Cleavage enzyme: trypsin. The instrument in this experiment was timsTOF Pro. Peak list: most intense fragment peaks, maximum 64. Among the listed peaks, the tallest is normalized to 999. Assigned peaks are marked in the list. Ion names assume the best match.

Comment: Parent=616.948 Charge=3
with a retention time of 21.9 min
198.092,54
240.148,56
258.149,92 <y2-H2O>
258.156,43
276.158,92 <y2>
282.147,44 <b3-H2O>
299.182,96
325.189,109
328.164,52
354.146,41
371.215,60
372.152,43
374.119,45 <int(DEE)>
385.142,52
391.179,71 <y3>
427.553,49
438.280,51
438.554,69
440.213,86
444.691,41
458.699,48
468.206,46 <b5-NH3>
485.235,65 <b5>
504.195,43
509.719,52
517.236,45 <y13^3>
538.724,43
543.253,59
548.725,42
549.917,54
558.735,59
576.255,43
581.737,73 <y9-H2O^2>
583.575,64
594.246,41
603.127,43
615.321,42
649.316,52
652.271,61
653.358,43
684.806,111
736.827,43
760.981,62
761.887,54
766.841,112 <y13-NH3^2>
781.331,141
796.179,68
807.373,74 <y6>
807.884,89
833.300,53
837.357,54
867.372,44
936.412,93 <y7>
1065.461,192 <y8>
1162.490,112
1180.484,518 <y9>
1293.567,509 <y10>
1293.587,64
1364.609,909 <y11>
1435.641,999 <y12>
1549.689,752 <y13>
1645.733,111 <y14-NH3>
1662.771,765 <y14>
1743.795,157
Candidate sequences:
#1 DALNAALDEEMERDEK, probability 99%
Bond coverage: 11 of 15; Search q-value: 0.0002; Order not fixed by the main ion series: D1-A2, M11-R13, E15-K16